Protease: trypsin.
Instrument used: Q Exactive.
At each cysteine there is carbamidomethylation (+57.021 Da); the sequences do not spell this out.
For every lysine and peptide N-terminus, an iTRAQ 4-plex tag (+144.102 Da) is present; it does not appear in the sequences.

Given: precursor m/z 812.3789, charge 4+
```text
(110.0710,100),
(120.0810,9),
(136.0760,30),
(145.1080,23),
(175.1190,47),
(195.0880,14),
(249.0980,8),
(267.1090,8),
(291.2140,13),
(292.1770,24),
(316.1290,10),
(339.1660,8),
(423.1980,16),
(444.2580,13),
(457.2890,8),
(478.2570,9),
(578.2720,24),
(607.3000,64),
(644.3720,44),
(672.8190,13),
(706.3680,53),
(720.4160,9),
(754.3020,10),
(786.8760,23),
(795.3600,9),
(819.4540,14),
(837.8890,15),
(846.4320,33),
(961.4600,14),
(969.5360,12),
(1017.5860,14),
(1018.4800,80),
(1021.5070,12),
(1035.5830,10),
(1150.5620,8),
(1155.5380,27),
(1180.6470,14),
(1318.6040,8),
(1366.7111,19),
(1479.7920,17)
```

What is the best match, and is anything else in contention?
FWEVISDEHGIDPTGTYHGDSDLQLDR
Estimated probability: 0.99

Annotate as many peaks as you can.
| m/z | ion |
|---|---|
| 110.0710 | Imm-H |
| 120.0810 | Imm-F |
| 136.0760 | Imm-Y |
| 145.1080 | whole tag |
| 175.1190 | y1 |
| 195.0880 | internal-HG |
| 249.0980 | internal-EH-H2O |
| 267.1090 | internal-EH |
| 292.1770 | b1 |
| 316.1290 | internal-WE |
| 423.1980 | internal-HGID |
| 478.2570 | b2 |
| 578.2720 | y10(2+) |
| 607.3000 | b3 |
| 644.3720 | y5 |
| 672.8190 | b10(2+) |
| 706.3680 | b4 |
| 786.8760 | b12(2+) |
| 819.4540 | b5 |
| 837.8890 | y15(2+) |
| 846.4320 | y7 |
| 961.4600 | y8 |
| 1018.4800 | y9 |
| 1021.5070 | b7 |
| 1150.5620 | b8 |
| 1155.5380 | y10 |
| 1318.6040 | y11 |

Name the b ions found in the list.
b1, b2, b3, b4, b5, b7, b8, b10 and b12.

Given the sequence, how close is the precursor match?
With a calculated m/z of 812.3829, the error comes to -4.9 ppm.